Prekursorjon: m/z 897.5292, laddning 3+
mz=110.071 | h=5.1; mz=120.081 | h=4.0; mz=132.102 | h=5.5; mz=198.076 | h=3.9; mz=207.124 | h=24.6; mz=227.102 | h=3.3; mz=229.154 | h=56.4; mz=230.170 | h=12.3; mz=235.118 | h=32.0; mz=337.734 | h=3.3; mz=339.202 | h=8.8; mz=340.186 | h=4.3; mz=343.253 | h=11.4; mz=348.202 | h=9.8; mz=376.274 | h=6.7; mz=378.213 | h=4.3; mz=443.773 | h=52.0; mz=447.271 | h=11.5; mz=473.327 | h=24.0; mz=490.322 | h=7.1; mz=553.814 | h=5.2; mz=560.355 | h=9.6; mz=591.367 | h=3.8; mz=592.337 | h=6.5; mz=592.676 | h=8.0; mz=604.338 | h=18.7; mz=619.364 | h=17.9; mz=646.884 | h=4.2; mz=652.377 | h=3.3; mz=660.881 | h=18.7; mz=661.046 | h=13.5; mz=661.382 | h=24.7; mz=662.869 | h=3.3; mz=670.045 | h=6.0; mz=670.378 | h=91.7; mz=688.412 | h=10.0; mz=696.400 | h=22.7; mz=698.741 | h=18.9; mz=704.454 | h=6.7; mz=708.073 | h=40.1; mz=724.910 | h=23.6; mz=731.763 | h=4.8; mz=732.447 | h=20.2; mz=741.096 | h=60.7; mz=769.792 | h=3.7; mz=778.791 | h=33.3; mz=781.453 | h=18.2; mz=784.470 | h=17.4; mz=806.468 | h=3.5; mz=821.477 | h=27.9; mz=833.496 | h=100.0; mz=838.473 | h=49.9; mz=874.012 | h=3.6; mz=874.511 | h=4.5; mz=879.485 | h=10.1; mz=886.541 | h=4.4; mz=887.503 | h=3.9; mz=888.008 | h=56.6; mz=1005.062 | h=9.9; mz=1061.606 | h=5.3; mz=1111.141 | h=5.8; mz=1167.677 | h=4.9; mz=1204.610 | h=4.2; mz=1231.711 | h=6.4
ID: [+229.1629]-SK[+229.1629]PDGYTIAGINVPHIVLQPL 99%
Theoretical neutral mass: 2689.5573 Da
Precursor mass error: +3.2 ppm
Intensity explained: 44%
Bond coverage: 17 of 20
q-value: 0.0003
Protein's organism: Oceanidesulfovibrio marinus
Neutral mass: 2689.566 Da
Specificity: one end was not made by the enzyme
Order taken from the database: S1-K2, P3-D4, P14-H15
Ion assignments:
mz=110.071 | h=5.1 | annotation=imm H; mz=120.081 | h=4.0 | annotation=unknown; mz=132.102 | h=5.5 | annotation=y1; mz=198.076 | h=3.9 | annotation=unknown; mz=207.124 | h=24.6 | annotation=unknown; mz=227.102 | h=3.3 | annotation=unknown; mz=229.154 | h=56.4 | annotation=y2; mz=230.170 | h=12.3 | annotation=cleaved tag; mz=235.118 | h=32.0 | annotation=unknown; mz=337.734 | h=3.3 | annotation=b2++; mz=339.202 | h=8.8 | annotation=y3-H2O; mz=340.186 | h=4.3 | annotation=y3-NH3; mz=343.253 | h=11.4 | annotation=unknown; mz=348.202 | h=9.8 | annotation=internal PHI; mz=376.274 | h=6.7 | annotation=unknown; mz=378.213 | h=4.3 | annotation=unknown; mz=443.773 | h=52.0 | annotation=b4++; mz=447.271 | h=11.5 | annotation=internal VPHI; mz=473.327 | h=24.0 | annotation=unknown; mz=490.322 | h=7.1 | annotation=unknown; mz=553.814 | h=5.2 | annotation=b6++; mz=560.355 | h=9.6 | annotation=internal PHIVL; mz=591.367 | h=3.8 | annotation=unknown; mz=592.337 | h=6.5 | annotation=unknown; mz=592.676 | h=8.0 | annotation=unknown; mz=604.338 | h=18.7 | annotation=b7++; mz=619.364 | h=17.9 | annotation=unknown; mz=646.884 | h=4.2 | annotation=unknown; mz=652.377 | h=3.3 | annotation=unknown; mz=660.881 | h=18.7 | annotation=b8++; mz=661.046 | h=13.5 | annotation=unknown; mz=661.382 | h=24.7 | annotation=b8++ iso1; mz=662.869 | h=3.3 | annotation=unknown; mz=670.045 | h=6.0 | annotation=unknown; mz=670.378 | h=91.7 | annotation=unknown; mz=688.412 | h=10.0 | annotation=internal PHIVLQ; mz=696.400 | h=22.7 | annotation=b9++; mz=698.741 | h=18.9 | annotation=unknown; mz=704.454 | h=6.7 | annotation=unknown; mz=708.073 | h=40.1 | annotation=unknown; mz=724.910 | h=23.6 | annotation=b10++; mz=731.763 | h=4.8 | annotation=unknown; mz=732.447 | h=20.2 | annotation=unknown; mz=741.096 | h=60.7 | annotation=unknown; mz=769.792 | h=3.7 | annotation=unknown; mz=778.791 | h=33.3 | annotation=unknown; mz=781.453 | h=18.2 | annotation=b11++; mz=784.470 | h=17.4 | annotation=y15-NH3++; mz=806.468 | h=3.5 | annotation=unknown; mz=821.477 | h=27.9 | annotation=unknown; mz=833.496 | h=100.0 | annotation=unknown; mz=838.473 | h=49.9 | annotation=b12++; mz=874.012 | h=3.6 | annotation=unknown; mz=874.511 | h=4.5 | annotation=y16++; mz=879.485 | h=10.1 | annotation=unknown; mz=886.541 | h=4.4 | annotation=b4; mz=887.503 | h=3.9 | annotation=unknown; mz=888.008 | h=56.6 | annotation=b13++; mz=1005.062 | h=9.9 | annotation=b15++; mz=1061.606 | h=5.3 | annotation=b16++; mz=1111.141 | h=5.8 | annotation=b17++; mz=1167.677 | h=4.9 | annotation=b18++; mz=1204.610 | h=4.2 | annotation=unknown; mz=1231.711 | h=6.4 | annotation=b19++

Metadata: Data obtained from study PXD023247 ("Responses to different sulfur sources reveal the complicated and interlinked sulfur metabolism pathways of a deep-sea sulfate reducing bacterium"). Sample origin: Oceanidesulfovibrio marinus. Sample conditions: run type: fraction series; strain: CS1; material: cells. The digest was prepared with trypsin. MS2 spectra: HCD, acquired on Q Exactive Plus.